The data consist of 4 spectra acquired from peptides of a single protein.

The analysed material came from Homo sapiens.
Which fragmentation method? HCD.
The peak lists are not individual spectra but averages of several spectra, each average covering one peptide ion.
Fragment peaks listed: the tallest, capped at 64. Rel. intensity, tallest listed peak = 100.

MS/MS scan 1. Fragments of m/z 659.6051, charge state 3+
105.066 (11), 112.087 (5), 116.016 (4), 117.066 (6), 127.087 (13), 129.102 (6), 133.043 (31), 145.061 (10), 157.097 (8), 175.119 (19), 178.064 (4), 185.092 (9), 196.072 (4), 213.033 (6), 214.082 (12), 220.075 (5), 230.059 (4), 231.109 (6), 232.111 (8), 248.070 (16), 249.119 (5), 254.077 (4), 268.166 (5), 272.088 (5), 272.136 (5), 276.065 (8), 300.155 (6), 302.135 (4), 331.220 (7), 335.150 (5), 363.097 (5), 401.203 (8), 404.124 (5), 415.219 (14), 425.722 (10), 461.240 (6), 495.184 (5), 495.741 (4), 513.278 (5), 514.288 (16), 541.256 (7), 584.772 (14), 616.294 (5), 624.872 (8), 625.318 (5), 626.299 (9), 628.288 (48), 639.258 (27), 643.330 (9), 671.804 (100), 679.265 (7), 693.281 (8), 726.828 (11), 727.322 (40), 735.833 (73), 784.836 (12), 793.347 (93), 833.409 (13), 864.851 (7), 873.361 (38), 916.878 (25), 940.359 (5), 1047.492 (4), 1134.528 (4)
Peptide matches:
#1 GSSC[Carbamidomethyl]DQSSSC[Carbamidomethyl]APVYC[Carbamidomethyl]RR [99%]
Ions assigned:
ion	m/z
immonium R-NH3	112.087
a2	117.066
immonium C(cam)	133.043
b2	145.061
y1	175.119
b3-H2O	214.082
int SC[Carbamidomethyl]-CO	220.075
int SC[Carbamidomethyl]-H2O	230.059
int SC[Carbamidomethyl]	248.070
int APV	268.166
int C[Carbamidomethyl]D	276.065
y2	331.220
int SC[Carbamidomethyl]D	363.097
int C[Carbamidomethyl]DQ	404.124
y6^2	425.722
y7^2	461.240
y8^2	541.256
y9^2	584.772
y10^2	628.288
y11^2	671.804
y12-H2O^2	726.828
y12-NH3^2	727.322
y12^2	735.833
y13-NH3^2	784.836
y13^2	793.347
y6-NH3	833.409
y14-NH3^2	864.851
y14^2	873.361
y15^2	916.878

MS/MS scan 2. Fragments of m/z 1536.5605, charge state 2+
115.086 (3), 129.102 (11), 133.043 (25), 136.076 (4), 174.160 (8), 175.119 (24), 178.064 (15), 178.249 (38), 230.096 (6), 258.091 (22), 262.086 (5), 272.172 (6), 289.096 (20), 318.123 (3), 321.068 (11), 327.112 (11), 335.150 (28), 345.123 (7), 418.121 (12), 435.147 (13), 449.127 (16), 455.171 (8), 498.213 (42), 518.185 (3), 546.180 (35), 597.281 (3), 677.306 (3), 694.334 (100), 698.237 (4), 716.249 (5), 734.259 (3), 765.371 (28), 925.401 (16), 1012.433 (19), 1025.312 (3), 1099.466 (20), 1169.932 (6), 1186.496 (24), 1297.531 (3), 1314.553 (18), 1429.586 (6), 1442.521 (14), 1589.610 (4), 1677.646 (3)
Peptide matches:
#1 STPC[Carbamidomethyl]C[Carbamidomethyl]QPTC[Carbamidomethyl]C[Carbamidomethyl]GSSC[Carbamidomethyl]DQSSSC[Carbamidomethyl]APVYC[Carbamidomethyl]R [99%]
Ions assigned:
ion	m/z
immonium C(cam)	133.043
immonium Y	136.076
y1	175.119
int PC[Carbamidomethyl]-CO	230.096
int PC[Carbamidomethyl]	258.091
int TC[Carbamidomethyl]	262.086
int C[Carbamidomethyl]Q	289.096
y2-NH3	318.123
int C[Carbamidomethyl]C[Carbamidomethyl]	321.068
y2	335.150
int PC[Carbamidomethyl]C[Carbamidomethyl]	418.121
int C[Carbamidomethyl]C[Carbamidomethyl]Q	449.127
y3	498.213
int PC[Carbamidomethyl]C[Carbamidomethyl]Q	546.180
y4	597.281
y5-NH3	677.306
y5	694.334
b6-H2O	716.249
b6	734.259
y6	765.371
y7	925.401
y8	1012.433
y9	1099.466
y20^2	1169.932
y10	1186.496
y11-NH3	1297.531
y11	1314.553
y12	1429.586
y24^2	1442.521
y13	1589.610

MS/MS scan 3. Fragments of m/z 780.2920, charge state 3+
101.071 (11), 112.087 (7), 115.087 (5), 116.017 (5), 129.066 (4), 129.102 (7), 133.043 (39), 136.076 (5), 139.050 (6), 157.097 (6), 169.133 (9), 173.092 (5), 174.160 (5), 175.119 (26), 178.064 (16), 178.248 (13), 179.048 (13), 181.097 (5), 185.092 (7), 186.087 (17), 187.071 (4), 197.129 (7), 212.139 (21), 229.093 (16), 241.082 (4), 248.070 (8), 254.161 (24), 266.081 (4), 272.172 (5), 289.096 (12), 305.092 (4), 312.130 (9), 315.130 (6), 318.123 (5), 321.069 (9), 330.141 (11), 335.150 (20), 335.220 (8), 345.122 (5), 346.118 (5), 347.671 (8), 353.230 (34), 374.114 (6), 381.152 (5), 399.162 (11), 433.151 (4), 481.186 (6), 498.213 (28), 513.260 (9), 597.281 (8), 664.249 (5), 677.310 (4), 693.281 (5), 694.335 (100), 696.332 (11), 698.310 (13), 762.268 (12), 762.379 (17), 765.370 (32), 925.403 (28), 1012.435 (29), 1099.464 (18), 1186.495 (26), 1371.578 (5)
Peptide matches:
#1 PTC[Carbamidomethyl]C[Carbamidomethyl]GSSC[Carbamidomethyl]DQSSSC[Carbamidomethyl]APVYC[Carbamidomethyl]R [99%]
Ions assigned:
ion	m/z
immonium Q	101.071
immonium R-NH3	112.087
immonium C(cam)	133.043
immonium Y	136.076
int PV-CO	169.133
y1	175.119
b2-H2O	181.097
int PV	197.129
int SC[Carbamidomethyl]	248.070
int C[Carbamidomethyl]GS	305.092
y2-NH3	318.123
int C[Carbamidomethyl]C[Carbamidomethyl]	321.069
y2	335.150
y5^2	347.671
y3-NH3	481.186
y3	498.213
y4	597.281
y5-NH3	677.310
y5	694.335
y6	765.370
y7	925.403
y8	1012.435
y9	1099.464
y10	1186.495

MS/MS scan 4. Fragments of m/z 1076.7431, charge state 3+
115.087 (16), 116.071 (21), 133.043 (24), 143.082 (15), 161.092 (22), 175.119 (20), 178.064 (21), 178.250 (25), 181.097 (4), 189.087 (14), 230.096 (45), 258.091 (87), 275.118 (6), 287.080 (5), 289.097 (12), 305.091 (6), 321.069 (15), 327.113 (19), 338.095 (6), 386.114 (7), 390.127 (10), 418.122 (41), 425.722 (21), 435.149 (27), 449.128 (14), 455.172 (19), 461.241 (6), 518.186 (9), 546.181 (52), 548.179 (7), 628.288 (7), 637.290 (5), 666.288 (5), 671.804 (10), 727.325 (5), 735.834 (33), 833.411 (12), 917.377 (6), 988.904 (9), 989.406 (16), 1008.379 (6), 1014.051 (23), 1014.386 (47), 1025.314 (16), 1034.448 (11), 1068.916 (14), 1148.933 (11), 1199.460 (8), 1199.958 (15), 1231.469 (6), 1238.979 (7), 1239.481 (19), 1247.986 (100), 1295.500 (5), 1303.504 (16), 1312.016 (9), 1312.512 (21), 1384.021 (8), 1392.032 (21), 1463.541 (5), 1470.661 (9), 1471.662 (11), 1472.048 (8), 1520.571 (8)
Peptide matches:
#1 STPC[Carbamidomethyl]C[Carbamidomethyl]QPTC[Carbamidomethyl]C[Carbamidomethyl]GSSC[Carbamidomethyl]DQSSSC[Carbamidomethyl]APVYC[Carbamidomethyl]RR [99%]
Ions assigned:
ion	m/z
immonium C(cam)	133.043
a2	161.092
y1	175.119
b2	189.087
int C[Carbamidomethyl]GS-H2O	287.080
int C[Carbamidomethyl]GS	305.091
int PC[Carbamidomethyl]C[Carbamidomethyl]	418.122
y6^2	425.722
int C[Carbamidomethyl]C[Carbamidomethyl]Q	449.128
y7^2	461.241
int PC[Carbamidomethyl]C[Carbamidomethyl]Q	546.181
y10^2	628.288
y4-NH3	637.290
y11^2	671.804
y12-NH3^2	727.325
y12^2	735.834
y6-NH3	833.411
y17^2	988.904
y17^2 M+1	989.406
y25^3	1014.051
y25^3 M+1	1014.386
y18^2	1068.916
y19^2	1148.933
y20^2	1199.460
y20^2 M+1	1199.958
y21-H2O^2	1238.979
y21-NH3^2	1239.481
y21^2	1247.986
y22-NH3^2	1303.504
y22^2	1312.016
y22^2 M+1	1312.512
y23^2	1392.032
y24-NH3^2	1463.541
y12	1470.661
y12 M+1	1471.662
y24^2	1472.048
y25^2	1520.571

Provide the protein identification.
Keratin-associated protein 9-4 (KRTAP9-4, Q9BYQ2).

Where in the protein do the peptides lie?
STPCCQPTCCGSSCDQSSSCAPVYCR (77-102), STPCCQPTCCGSSCDQSSSCAPVYCRR (77-103), PTCCGSSCDQSSSCAPVYCR (83-102), GSSCDQSSSCAPVYCRR (87-103).

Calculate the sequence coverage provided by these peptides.
27 of 154 residues covered (18%).